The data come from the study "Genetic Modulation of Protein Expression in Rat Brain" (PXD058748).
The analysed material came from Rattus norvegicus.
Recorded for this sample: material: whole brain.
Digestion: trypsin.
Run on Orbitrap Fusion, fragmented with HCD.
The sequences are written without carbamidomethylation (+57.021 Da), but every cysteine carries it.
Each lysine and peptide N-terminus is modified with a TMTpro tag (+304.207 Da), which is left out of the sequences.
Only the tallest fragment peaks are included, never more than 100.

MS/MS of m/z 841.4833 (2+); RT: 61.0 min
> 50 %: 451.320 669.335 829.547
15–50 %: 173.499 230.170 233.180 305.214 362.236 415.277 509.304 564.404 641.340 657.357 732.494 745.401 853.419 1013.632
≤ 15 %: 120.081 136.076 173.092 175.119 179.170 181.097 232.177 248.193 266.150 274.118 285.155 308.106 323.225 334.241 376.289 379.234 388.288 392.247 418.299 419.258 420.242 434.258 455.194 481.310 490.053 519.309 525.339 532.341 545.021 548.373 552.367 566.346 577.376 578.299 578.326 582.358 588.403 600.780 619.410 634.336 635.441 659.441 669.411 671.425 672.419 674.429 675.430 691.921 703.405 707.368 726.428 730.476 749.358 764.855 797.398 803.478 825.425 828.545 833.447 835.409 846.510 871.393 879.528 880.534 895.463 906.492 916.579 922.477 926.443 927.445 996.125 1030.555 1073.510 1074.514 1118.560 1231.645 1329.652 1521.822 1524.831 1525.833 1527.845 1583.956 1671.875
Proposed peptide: GFCPSPPALK
Confidence: 0.99
Also possible: none found
PTMs: only the fixed ones
Molecular formula: C65[13C]14H126N14[15N]4O19S
Monoisotopic mass: 1680.9518 Da
Mass error: +0.1 ppm
Explained intensity: 52%
From protein: Complement component C7 (C7, A0ABK0M8W6)
Residues: 549-558
Measured neutral mass: 1680.952 Da
Peak assignments: imm(F) = 120.081, int(PPA) = 266.150, tag ion = 305.214, int(FC) = 308.106, a1 = 334.241, b1 = 362.236, int(PPAL) = 379.234, y5++ = 415.277, y1 = 451.320, a2 = 481.310, b2 = 509.304, y2 = 564.404, y8-H2O++ = 578.326, y3 = 635.441, a3 = 641.340, b3 = 669.335, y4 = 732.494, a5 = 825.425, y5 = 829.547, b5-H2O = 835.409, b5 = 853.419, y6 = 916.579, y7 = 1013.632, b8 = 1118.560, b9 = 1231.645